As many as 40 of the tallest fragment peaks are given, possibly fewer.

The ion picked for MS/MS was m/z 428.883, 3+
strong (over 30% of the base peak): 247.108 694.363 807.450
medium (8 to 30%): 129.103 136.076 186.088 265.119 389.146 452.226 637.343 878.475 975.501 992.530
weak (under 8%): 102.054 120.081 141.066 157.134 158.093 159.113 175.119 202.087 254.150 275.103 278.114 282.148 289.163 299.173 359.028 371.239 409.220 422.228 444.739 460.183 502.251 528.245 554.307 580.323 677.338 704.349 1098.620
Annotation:
| m/z | ion |
|---|---|
| 175.119 | y_1 |
| 289.163 | y_2 |
| 452.226 | y_3 |
| 580.323 | y_4 |
| 637.343 | y_5 |
| 694.363 | y_6 |
| 807.450 | y_7 |
| 992.530 | y_9 |
| 158.093 | y_1-NH3 |
| 282.148 | y_4-NH3 2+ |
| 677.338 | y_6-NH3 |
| 975.501 | y_9-NH3 |
| 275.103 | b_2-H2O |
| 389.146 | b_3-H2O |
| 460.183 | b_4-H2O |
| 102.054 | a_1 |
| 265.119 | a_2 |
| 186.088 | internal-NA |
| 278.114 | internal-YN |
| 299.173 | internal-NAI |
| 136.076 | immonium Y |
Putative peptide: EYNAIGGKYNR
ID confidence: 99%
Formula: C56H85N17O18 | Calculated mass: 1283.6258 Da | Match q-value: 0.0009 | From protein: Farnesyl pyrophosphate synthase (FDPS, P14324) | Taxon: Homo sapiens | Observed mass: 1283.627 Da | Residues whose order the peaks leave open: E1-Y2, N3-A4

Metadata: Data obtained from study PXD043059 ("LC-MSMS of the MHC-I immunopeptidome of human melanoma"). This one is from Homo sapiens. Sample details: extract: MHC class I immunoprecipitated peptides. No protease digestion was performed before the peptides were measured. Instrument = orbitrap.